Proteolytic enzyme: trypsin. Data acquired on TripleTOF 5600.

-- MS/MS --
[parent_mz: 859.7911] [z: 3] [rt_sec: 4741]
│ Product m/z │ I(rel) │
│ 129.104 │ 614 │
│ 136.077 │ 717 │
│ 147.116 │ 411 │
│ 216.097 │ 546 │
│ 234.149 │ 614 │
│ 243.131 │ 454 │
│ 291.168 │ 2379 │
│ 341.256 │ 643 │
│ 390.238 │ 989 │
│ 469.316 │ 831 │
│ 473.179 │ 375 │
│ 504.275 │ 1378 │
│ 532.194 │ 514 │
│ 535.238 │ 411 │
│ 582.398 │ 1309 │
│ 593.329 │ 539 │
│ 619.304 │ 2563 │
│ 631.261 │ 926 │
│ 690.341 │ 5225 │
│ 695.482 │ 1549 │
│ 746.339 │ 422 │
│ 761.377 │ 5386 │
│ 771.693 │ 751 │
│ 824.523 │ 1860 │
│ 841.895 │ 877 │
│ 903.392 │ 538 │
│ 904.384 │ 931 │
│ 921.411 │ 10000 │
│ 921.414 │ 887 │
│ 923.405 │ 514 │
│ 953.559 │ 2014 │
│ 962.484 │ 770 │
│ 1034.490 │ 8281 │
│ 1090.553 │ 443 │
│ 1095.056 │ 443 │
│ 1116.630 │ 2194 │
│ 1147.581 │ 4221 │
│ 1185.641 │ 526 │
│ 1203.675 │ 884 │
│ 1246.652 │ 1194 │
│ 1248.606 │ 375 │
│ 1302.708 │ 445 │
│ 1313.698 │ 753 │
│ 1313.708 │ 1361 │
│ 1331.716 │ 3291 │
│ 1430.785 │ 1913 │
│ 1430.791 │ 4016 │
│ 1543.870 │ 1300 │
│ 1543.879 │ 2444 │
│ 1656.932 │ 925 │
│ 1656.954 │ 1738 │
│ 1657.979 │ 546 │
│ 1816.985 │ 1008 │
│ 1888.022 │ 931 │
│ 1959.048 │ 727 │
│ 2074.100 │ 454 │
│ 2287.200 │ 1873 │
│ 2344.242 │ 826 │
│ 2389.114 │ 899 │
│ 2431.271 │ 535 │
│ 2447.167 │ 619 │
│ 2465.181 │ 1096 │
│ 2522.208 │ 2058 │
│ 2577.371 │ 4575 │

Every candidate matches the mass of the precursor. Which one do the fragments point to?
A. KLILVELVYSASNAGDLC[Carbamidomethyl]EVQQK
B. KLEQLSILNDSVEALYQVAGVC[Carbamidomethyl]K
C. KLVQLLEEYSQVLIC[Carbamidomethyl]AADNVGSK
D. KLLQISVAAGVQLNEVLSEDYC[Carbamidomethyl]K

C (KLVQLLEEYSQVLIC[Carbamidomethyl]AADNVGSK). The b and y ion matches total 1 for A, 3 for B, 30 for C and 1 for D.

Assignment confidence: 99%
Interpreted peaks:
| m/z | ion |
|---|---|
| 136.077 | Imm-Y |
| 216.097 | int(SQ) |
| 234.149 | y2+ |
| 291.168 | y3+ |
| 341.256 | b3+ |
| 390.238 | y4+ |
| 469.316 | b4+ |
| 504.275 | y5+ |
| 535.238 | int(LEEY) |
| 582.398 | b5+ |
| 593.329 | b10-H2O++ |
| 619.304 | y6+ |
| 690.341 | y7+ |
| 695.482 | b6+ |
| 761.377 | y8+ |
| 824.523 | b7+ |
| 903.392 | y9-H2O+ |
| 904.384 | y9-NH3+ |
| 921.411 | y9+ |
| 953.559 | b8+ |
| 1034.490 | y10+ |
| 1116.630 | b9+ |
| 1147.581 | y11+ |
| 1185.641 | b10-H2O+ |
| 1203.675 | b10+ |
| 1246.652 | y12+ |
| 1313.708 | b11-H2O+ |
| 1331.716 | b11+ |
| 1430.791 | b12+ |
| 1543.870 | b13+ |
| 1656.954 | b14+ |
| 1816.985 | b15+ |
| 1888.022 | b16+ |
| 1959.048 | b17+ |
| 2074.100 | b18+ |
| 2287.200 | b20+ |
| 2344.242 | b21+ |
| 2431.271 | b22+ |
| 2577.371 | precursor+ |